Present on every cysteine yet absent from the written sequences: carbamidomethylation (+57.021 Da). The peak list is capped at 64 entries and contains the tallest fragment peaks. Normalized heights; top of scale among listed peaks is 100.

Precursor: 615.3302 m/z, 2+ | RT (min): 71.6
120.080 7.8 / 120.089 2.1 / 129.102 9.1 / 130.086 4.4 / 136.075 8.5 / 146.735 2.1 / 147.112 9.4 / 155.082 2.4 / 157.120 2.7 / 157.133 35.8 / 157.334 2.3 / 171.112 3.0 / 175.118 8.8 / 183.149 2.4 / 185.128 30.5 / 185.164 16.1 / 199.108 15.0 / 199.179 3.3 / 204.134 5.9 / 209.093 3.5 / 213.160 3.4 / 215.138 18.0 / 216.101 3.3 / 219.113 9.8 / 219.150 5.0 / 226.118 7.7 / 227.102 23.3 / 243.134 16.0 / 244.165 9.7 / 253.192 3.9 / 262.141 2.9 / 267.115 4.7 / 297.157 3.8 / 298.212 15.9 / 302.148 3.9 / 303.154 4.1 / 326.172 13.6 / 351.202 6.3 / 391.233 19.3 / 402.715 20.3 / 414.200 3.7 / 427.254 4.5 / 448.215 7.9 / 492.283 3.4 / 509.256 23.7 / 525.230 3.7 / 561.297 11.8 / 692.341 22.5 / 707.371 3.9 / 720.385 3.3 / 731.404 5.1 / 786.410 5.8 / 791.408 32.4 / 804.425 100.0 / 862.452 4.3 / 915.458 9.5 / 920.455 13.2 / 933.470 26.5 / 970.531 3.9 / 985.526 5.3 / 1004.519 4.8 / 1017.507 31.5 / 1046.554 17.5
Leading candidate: LVPEVMLSGER, almost certain, 99%
Chemical formula: C53H92N14O17S
Mass error: -2.2 ppm
Explained intensity: 26%
Protein match: Integrin alpha-7 (ITGA7, Q13683)
Protein positions: 349-359
Species: Homo sapiens
Order not shown by the fragments: L1-V2, S8-E10
Fragment annotation:
175.118 → y1
185.164 → a2
213.160 → b2
326.172 → int. VPE
448.215 → y4
509.256 → y9++
561.297 → y5
692.341 → y6
791.408 → y7
920.455 → y8
1017.507 → y9
Probable second peptide in the scan: ALLEPTNTPFK, 2+, precursor 615.84. Ions: y1 147.112, b2 185.128, b3 298.212, y3 391.233, b4 427.254, y4 492.283, y6 707.371, y7 804.425, y8 933.470, y9 1046.554

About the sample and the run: The sample was prepared from Homo sapiens. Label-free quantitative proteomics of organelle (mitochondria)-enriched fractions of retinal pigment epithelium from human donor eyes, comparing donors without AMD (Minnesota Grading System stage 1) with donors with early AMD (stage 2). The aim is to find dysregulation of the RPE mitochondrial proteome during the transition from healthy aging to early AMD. Experimental condition: material: retinal pigment epithelium, organelle-enriched fraction; clinical group: no AMD (Minnesota Grading System stage 1). enzyme=trypsin. The instrument used was Orbitrap Fusion Lumos.